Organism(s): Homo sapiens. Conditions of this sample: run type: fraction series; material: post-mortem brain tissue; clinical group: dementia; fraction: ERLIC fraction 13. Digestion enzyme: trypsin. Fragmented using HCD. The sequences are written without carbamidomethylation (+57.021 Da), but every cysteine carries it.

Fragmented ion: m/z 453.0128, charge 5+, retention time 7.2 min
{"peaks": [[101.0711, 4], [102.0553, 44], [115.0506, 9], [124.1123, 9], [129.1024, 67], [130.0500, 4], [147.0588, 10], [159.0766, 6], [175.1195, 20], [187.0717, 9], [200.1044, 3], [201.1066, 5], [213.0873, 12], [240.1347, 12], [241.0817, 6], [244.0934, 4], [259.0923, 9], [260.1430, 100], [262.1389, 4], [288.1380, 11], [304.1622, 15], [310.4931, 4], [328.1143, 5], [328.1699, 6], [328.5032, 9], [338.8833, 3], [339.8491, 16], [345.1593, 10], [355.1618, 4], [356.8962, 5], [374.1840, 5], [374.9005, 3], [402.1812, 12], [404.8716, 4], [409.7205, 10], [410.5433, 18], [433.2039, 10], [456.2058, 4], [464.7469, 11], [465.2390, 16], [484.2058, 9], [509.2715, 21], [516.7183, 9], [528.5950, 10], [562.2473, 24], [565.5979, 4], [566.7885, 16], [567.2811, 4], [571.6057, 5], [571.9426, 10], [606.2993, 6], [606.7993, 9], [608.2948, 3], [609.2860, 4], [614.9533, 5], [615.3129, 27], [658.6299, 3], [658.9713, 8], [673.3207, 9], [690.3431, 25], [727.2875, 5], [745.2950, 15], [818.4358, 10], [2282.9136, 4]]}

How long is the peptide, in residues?
Length: 19 residues.

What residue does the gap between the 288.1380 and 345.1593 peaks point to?
Gap 57.0213: glycine (G), residue mass 57.0215.

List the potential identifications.
  [+43.0058]-MLGGEEEKDPDAQKKEEER, 99%

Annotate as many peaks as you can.
175.12 is y(1); 304.16 is y(2); 433.20 is y(3); 562.25 is y(4); 690.34 is y(5); 818.44 is y(6); 409.72 is y(6)++; 509.27 is y(8)++; 339.85 is y(8)+++; 566.79 is y(9)++; 615.31 is y(10)++; 410.54 is y(10)+++; 288.14 is b(2); 345.16 is b(3); 402.18 is b(4); 516.72 is b(9)++; 673.32 is y(5)-NH3; 464.75 is y(7)-H2O++; 465.24 is y(7)-NH3++; 606.30 is y(10)-H2O++; 606.80 is y(10)-NH3++; 147.06 is a(1); 260.14 is a(2); 374.18 is a(4); 115.05 is int(GG); 159.08 is int(GE-CO); 187.07 is int(GE); 200.10 is int(AQ); 213.09 is int(DP); 241.08 is int(EE-H2O); 244.09 is int(GGE); 259.09 is int(EE); 328.11 is int(DPD); 101.07 is imm(Q); 102.06 is imm(E)

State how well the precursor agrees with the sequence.
The calculated m/z equals 453.0128; accordingly, the error equals -0.1 ppm.